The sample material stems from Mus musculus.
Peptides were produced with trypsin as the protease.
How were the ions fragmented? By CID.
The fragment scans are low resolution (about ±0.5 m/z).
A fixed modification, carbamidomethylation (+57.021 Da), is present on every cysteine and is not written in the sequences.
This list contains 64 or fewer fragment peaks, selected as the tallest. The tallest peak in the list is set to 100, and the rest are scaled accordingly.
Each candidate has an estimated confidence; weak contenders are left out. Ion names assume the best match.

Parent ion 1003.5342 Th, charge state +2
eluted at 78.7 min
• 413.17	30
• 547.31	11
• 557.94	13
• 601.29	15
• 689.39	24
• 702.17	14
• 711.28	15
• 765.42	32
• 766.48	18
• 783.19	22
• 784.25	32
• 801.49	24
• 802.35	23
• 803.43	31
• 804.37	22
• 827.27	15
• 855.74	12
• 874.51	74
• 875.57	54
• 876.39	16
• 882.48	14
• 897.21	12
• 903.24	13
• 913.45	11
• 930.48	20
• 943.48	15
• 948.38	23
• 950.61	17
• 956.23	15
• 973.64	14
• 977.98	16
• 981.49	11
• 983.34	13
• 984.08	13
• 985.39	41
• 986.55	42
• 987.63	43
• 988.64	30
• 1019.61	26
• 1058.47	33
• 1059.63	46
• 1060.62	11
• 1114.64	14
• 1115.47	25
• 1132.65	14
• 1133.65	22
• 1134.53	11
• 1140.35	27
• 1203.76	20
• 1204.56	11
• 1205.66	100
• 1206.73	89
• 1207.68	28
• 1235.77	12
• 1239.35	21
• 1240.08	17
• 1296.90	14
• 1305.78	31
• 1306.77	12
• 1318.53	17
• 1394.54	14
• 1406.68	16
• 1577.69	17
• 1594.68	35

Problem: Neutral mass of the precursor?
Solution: It comes to 2005.054 Da, via (m/z − 1.00728) × 2.

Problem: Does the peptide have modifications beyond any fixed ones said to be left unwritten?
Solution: Affirmative: a heavy SILAC label on K17.

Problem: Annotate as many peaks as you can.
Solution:
mz,ion
413.17,y3
601.29,b5
689.39,y5
702.17,b6
784.25,b7-NH3
803.43,y6
874.51,y7
882.48,y15++
948.38,b8
987.63,y8
988.64,y8 isotope
1058.47,y9
1115.47,b10-NH3
1132.65,b10
1205.66,y10
1206.73,y10 isotope

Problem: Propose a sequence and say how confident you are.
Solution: ELDQDTVFALANYILFK(+6)
Confidence: very strong

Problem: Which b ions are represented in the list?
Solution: b5, b6, b8 and b10.